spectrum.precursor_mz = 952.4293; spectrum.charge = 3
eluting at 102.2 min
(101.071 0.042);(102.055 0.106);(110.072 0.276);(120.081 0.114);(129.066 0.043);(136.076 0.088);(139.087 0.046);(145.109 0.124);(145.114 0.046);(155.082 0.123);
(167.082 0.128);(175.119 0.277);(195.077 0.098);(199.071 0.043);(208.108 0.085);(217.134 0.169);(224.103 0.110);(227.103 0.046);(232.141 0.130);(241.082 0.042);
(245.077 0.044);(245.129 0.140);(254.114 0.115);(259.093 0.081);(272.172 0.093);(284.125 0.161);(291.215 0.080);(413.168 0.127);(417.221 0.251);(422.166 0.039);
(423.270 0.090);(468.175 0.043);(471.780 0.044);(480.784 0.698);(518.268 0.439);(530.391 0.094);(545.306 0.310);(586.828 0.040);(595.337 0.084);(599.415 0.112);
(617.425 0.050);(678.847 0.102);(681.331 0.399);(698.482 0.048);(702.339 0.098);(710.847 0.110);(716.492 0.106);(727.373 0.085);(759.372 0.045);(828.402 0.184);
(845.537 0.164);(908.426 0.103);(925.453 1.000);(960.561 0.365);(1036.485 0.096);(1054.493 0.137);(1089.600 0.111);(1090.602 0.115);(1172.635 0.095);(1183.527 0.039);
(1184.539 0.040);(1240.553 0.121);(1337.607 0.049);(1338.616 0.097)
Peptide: (+144.10)-LK(+144.10)SVEDEM(+15.99)DS(+79.97)PGEEPFYTGQGR (prob. 0.99)
Modified residues: an iTRAQ 4-plex tag on the N-terminus, an iTRAQ 4-plex tag on K2, oxidation on M8 and phosphorylation on S10
Molecular formula: C113[13C]6H184N29[15N]2O46PS
Calculated mass: 2854.2612 Da
Mass error: +1.7 ppm
Share of listed intensity explained: 80%
Bonds covered: 16 of 21
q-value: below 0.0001
From protein: Nuclear factor 1 A-type (Nfia, Q02780)
Residues: 301-322
Species: Mus musculus
Measured neutral mass: 2854.266 Da
Stretches of unproven order: L1-K2, M8-S10, G12-E13, G19-Q20
Interpreted peaks:
y8 925.453
b6 2+ 480.784
y5 518.268
y6 681.331
b6 960.561
b7 2+ 545.306
y1 175.119
y4 417.221
y7 828.402
int. PF-CO 217.134
b5 845.537
int. PGE 284.125
int. PF 245.129
y9 1054.493
y2 232.141
int. PGEE 413.168
tag ion 145.109
int. PG 155.082
y11 1240.553
b7 13C 1090.602
F immonium 120.081
b3-H2O 599.415
b7 1089.600
b10-H3PO4 2+ 710.847
b4 716.492
E immonium 102.055
y8-NH3 908.426
y9-H2O 1036.485
b8-CH4SO 1172.635
b2 530.391
b5 2+ 423.270
Y immonium 136.076
int. EE 259.093
b3 617.425
y12 1337.607
b4-H2O 698.482
int. EP 227.103
b11-H3PO4 2+ 759.372
b6-H2O 2+ 471.780
int. ED 245.077
Q immonium 101.071
int. EE-H2O 241.082

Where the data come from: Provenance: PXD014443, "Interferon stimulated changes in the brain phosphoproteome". The sample was obtained from Mus musculus. The study asks how type I interferon (IFN-α) changes protein phosphorylation in the brain. Primary mouse microglia and astrocytes were treated with IFN-α for 0, 5, 15 and 30 min, and cerebella of transgenic GIFN39 mice with brain-targeted IFN-α production were compared with wild-type mice. Conditions were multiplexed with isobaric labels, and peptides were split into phospho-enriched and non-phosphorylated populations with HILIC fractionation. The sample: material: primary astrocytes; extract: singly phosphorylated peptides; fraction: 2. The protease here was trypsin. MS/MS acquired on Q Exactive.